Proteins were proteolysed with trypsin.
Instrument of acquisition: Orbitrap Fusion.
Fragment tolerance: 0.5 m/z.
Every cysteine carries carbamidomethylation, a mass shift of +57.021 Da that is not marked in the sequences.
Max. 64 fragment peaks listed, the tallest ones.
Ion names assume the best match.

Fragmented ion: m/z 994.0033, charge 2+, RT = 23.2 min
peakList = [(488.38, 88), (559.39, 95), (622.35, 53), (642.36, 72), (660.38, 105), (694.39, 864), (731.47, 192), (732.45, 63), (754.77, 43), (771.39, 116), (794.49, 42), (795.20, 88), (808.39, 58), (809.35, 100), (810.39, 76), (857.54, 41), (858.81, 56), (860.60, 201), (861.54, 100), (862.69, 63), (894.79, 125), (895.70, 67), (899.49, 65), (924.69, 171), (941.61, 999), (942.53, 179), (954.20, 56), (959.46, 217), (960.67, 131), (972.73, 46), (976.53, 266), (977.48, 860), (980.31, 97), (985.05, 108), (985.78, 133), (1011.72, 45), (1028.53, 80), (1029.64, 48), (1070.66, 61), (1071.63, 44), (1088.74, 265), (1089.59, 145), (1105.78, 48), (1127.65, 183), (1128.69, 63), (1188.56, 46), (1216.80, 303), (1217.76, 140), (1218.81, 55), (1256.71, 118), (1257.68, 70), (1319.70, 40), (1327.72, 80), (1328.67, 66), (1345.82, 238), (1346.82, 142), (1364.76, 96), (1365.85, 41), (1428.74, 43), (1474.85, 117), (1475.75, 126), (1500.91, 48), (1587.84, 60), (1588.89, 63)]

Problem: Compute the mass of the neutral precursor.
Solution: That works out to 1985.992 Da: (m/z − 1.00728) × 2.

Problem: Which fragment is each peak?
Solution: 488.38 y6; 559.39 y7; 660.38 y8; 731.47 y9; 860.60 y10; 959.46 y11; 1088.74 y12; 1216.80 y13; 1345.82 y14; 1474.85 y15; 1587.84 y16; 794.49 y16^2+; 894.79 y18^2+; 771.39 b7; 899.49 b8; 1028.53 b9; 1127.65 b10; 1256.71 b11; 1428.74 b13; 941.61 y11-18; 1070.66 y12-18; 1011.72 b9-17; 985.05 p-18^2+; 732.45 y9 iso1; 861.54 y10 iso1; 942.53 y11-18 iso1; 1029.64 b9 iso1; 1089.59 y12 iso1; 1128.69 b10 iso1; 1217.76 y13 iso1; 1257.68 b11 iso1; 1346.82 y14 iso1; 1475.75 y15 iso1; 1588.89 y16 iso1

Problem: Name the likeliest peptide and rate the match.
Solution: AQAELEEKEVEATAGGGAVK
Reliability: 99%

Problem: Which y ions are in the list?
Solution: y6, y7, y8, y9, y10, y11, y12, y13, y14, y15, y16 and y18.

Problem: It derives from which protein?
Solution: Nucleoid-associated protein B2M23_11715 (B2M23_11715, A0A0U3FEL4), residues 36 to 55.